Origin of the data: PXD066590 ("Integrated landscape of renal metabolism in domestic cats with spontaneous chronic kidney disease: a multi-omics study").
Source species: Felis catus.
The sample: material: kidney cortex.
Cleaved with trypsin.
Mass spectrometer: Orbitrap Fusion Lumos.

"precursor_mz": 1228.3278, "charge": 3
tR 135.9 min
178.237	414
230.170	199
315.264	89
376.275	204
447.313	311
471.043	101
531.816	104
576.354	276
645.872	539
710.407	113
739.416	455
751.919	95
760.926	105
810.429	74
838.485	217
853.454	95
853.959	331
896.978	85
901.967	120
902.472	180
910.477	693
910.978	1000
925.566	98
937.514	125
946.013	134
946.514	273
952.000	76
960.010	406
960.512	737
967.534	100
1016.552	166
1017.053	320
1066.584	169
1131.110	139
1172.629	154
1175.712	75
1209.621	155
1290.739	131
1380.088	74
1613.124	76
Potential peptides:
* (tmt)-LERPVTHIDQTGENVLVETLNQEVYEAK(tmt) [near certain]
Monoisotopic mass: 3681.9619 Da
Mass error: -0.1 ppm
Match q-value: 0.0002
Protein match: Amine oxidase (MAOB, A0ABI7VS46)
Neutral mass: 3681.962 Da
Annotation: b14²⁺ iso1 at 910.978, b15²⁺ iso1 at 960.512, b14²⁺ at 910.477, b9²⁺ at 645.872, y4 at 739.416, b15²⁺ at 960.010, b16²⁺ iso1 at 1017.053, y2 at 447.313, y3 at 576.354, y5 at 838.485, y1 at 376.275, intact tag at 230.170, b14-NH3²⁺ iso1 at 902.472, b16²⁺ at 1016.552, y8 at 1209.621, b19-NH3²⁺ at 1172.629, b9 at 1290.739, b14-NH3²⁺ at 901.967, b7²⁺ at 531.816, y6 at 967.534, b6 at 925.566, b13²⁺ at 853.454, b8 at 1175.712